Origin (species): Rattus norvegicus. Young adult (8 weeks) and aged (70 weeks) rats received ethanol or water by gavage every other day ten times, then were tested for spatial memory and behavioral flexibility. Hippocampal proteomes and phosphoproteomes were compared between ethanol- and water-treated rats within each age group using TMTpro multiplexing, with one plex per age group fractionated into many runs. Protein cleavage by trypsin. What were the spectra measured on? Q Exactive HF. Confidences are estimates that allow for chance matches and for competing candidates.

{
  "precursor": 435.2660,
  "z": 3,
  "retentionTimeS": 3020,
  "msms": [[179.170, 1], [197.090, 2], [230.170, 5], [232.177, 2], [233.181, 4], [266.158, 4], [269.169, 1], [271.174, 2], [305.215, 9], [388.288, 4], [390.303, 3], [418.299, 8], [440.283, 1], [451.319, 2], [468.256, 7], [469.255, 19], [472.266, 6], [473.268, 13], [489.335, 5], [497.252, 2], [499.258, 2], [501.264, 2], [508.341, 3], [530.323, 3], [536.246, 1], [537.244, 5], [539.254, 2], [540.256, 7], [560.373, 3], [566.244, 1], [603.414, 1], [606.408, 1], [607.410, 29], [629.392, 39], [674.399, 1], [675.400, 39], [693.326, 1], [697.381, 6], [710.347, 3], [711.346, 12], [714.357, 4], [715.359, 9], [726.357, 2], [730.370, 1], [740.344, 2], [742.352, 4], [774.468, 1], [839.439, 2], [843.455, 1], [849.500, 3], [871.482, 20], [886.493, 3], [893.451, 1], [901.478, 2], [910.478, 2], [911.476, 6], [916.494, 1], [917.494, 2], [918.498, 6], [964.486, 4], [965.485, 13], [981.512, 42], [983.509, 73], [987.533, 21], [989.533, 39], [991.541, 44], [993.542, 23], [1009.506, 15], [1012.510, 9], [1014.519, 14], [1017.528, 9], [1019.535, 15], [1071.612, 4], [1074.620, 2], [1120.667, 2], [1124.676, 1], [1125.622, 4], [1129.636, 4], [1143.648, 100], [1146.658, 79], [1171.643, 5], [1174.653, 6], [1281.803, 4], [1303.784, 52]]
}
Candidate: [TMTpro]-LAADVGK[TMTpro] plus a sodium ion in place of a proton (+21.982 Da), site not determined 0.40
Precursor neutral mass: 1302.776 Da
Ions assigned:
- 451.319: y1
- 508.341: y2
- 607.410: y3
- 886.493: y6
- 418.299: b1
- 489.335: b2
- 560.373: b3
- 697.381: b4
- 390.303: a1
- 1303.784: precursor
- 305.215: tag ion